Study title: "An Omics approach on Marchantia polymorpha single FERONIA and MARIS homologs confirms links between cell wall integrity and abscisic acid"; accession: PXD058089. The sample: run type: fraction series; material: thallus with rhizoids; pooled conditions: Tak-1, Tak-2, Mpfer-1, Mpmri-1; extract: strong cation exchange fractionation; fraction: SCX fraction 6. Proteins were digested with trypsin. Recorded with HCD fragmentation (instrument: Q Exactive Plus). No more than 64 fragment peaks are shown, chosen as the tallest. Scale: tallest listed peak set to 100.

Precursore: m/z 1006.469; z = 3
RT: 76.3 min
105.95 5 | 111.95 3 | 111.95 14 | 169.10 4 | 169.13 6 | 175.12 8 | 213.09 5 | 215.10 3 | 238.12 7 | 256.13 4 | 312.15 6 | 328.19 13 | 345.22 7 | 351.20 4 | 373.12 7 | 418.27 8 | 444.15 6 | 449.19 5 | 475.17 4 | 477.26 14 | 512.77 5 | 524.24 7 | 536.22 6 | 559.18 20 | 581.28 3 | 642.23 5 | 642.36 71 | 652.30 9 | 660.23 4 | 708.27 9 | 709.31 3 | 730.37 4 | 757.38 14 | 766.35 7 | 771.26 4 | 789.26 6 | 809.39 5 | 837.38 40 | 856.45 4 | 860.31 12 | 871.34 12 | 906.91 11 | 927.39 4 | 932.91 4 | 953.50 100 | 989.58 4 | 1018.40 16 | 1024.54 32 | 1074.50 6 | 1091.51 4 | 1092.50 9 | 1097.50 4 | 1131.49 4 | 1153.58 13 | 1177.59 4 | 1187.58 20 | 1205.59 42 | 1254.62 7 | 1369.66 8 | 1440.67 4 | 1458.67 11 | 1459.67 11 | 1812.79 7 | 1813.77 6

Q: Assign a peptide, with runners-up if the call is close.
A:
  SHEGLGAGGAPASLPDC(cam)ADTEAPVDPAEAVR - confident

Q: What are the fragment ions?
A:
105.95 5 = ? | 111.95 3 = ? | 111.95 14 = ? | 169.10 4 = AP internal | 169.13 6 = ? | 175.12 8 = y1 | 213.09 5 = PD internal | 215.10 3 = VD internal | 238.12 7 = PAS-H2O internal | 256.13 4 = PAS internal | 312.15 6 = PVD internal | 328.19 13 = ? | 345.22 7 = y3 | 351.20 4 = ? | 373.12 7 = PDC(cam) internal | 418.27 8 = ? | 444.15 6 = PDC(cam)A internal | 449.19 5 = ? | 475.17 4 = ? | 477.26 14 = y9^2+ | 512.77 5 = y10^2+ | 524.24 7 = b5 | 536.22 6 = ? | 559.18 20 = PDC(cam)AD internal | 581.28 3 = ? | 642.23 5 = ? | 642.36 71 = y6 | 652.30 9 = b7 | 660.23 4 = PDC(cam)ADT internal | 708.27 9 = ? | 709.31 3 = ? | 730.37 4 = ? | 757.38 14 = y7 | 766.35 7 = b9 | 771.26 4 = ? | 789.26 6 = ? | 809.39 5 = a10 | 837.38 40 = b10 | 856.45 4 = y8 | 860.31 12 = ? | 871.34 12 = ? | 906.91 11 = y17^2+ | 927.39 4 = ? | 932.91 4 = b20^2+ | 953.50 100 = y9 | 989.58 4 = ? | 1018.40 16 = ? | 1024.54 32 = y10 | 1074.50 6 = b13-H2O | 1091.51 4 = ? | 1092.50 9 = b13 | 1097.50 4 = ? | 1131.49 4 = ? | 1153.58 13 = y11 | 1177.59 4 = a14 | 1187.58 20 = b14-H2O | 1205.59 42 = b14 | 1254.62 7 = y12 | 1369.66 8 = y13 | 1440.67 4 = ? | 1458.67 11 = ? | 1459.67 11 = ? | 1812.79 7 = y17 | 1813.77 6 = ?

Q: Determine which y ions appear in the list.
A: y1, y3, y6, y7, y8, y9, y10, y11, y12, y13 and y17.

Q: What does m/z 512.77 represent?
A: At m/z 512.77 the ion is y10^2+, which denotes the last 10 residues (APVDPAEAVR), charge 2+.